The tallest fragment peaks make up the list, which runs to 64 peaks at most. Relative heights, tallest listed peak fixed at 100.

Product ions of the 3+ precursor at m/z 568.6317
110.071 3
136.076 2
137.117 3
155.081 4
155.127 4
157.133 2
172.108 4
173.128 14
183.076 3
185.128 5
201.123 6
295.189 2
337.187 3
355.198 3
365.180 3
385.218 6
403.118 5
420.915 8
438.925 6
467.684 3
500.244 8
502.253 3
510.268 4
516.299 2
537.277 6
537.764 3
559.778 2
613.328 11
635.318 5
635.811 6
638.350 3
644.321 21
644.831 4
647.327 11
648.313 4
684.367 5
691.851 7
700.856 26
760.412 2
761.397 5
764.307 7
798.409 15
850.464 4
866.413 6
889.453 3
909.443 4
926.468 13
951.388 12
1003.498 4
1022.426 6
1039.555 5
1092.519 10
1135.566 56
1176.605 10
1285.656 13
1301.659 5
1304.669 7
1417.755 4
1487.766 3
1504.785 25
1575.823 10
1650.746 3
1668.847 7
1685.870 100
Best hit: QASIQHIQNAIDTEK(+8), probability 0.99
Theoretical neutral mass: 1702.8730 Da
Explained intensity: 43%
Bond coverage: 13 of 14
Source protein: ATP synthase peripheral stalk subunit b, mitochondrial (ATP5PB, P24539)
Precursor neutral mass: 1702.873 Da
Order not shown by the fragments: T13-E14
Peak identities:
110.071: imm(H)
137.117: y1-H2O
155.127: y1
157.133: internal AI-CO
172.108: a2
173.128: internal SI-CO
183.076: b2-NH3
185.128: internal AI
201.123: internal SI
385.218: y3
500.244: y4
502.253: b9-NH3 2+
510.268: b5-H2O
537.277: b10-H2O 2+
613.328: y5
644.321: y11-NH3 2+
644.831: y11-NH3 2+ iso1
647.327: b6-H2O
648.313: b6-NH3
684.367: y6
760.412: b7-H2O
761.397: b7-NH3
798.409: y7
889.453: b8-NH3
909.443: y8-NH3
926.468: y8
1003.498: b9-NH3
1039.555: y9
1176.605: y10
1301.659: b12-H2O
1304.669: y11
1417.755: y12
1487.766: y13-NH3
1504.785: y13
1575.823: y14

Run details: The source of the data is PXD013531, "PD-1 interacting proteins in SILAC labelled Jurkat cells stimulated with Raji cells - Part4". Sample source (organism): Homo sapiens. Sample conditions: strain: Jurkat T cells with heavy-labelled Raji B cells; material: PD-1-OST affinity-purified complexes from cell lysate; extract: Strep-Tactin affinity purification. Peptides were produced with trypsin as the protease. Instrument: Orbitrap Fusion Lumos. Fragment m/z values are singly charged equivalents where a charge could be assigned, and as recorded otherwise.